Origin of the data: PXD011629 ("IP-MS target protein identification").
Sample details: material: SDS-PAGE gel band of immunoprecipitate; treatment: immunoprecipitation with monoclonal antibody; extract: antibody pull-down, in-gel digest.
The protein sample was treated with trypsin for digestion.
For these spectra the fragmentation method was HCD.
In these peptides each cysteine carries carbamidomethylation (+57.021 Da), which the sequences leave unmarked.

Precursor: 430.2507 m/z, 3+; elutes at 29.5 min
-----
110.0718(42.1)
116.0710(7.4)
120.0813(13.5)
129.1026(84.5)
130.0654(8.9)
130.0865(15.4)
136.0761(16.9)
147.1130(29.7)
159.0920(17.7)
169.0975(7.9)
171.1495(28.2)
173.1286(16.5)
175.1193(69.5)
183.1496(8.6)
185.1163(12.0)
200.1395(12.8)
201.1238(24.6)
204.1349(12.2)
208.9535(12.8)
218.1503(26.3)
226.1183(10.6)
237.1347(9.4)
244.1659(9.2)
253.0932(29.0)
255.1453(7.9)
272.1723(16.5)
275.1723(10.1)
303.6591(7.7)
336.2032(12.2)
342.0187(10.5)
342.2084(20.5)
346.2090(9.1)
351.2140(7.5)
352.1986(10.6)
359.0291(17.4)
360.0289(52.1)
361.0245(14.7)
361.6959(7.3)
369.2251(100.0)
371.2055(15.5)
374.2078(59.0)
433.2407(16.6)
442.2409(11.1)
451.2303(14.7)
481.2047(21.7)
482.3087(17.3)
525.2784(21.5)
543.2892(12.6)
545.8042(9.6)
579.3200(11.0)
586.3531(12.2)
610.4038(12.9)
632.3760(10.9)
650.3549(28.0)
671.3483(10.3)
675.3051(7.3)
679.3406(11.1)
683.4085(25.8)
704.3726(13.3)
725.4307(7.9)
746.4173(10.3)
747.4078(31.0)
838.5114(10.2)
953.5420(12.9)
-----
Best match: VVHDLDKLPPR (99%)
Molecular formula: C58H97N17O16
Precursor error: +0.3 ppm
Matched intensity: 35%
Source protein: Mitochondrial inner membrane protein OXA1L (OXA1L, Q15070)
Species: Homo sapiens
Precursor neutral mass: 1287.730 Da
Fragment ions:
- 110.0718: immonium H
- 171.1495: a2
- 175.1193: y1
- 185.1163: y3++
- 226.1183: b4++
- 255.1453: y2-NH3
- 272.1723: y2
- 336.2032: b3
- 351.2140: y3-H2O
- 352.1986: y3-NH3
- 369.2251: y3
- 451.2303: b4
- 481.2047: int(HDLD)
- 482.3087: y4
- 545.8042: y9++
- 610.4038: y5
- 679.3406: b6
- 725.4307: y6
- 838.5114: y7
- 953.5420: y8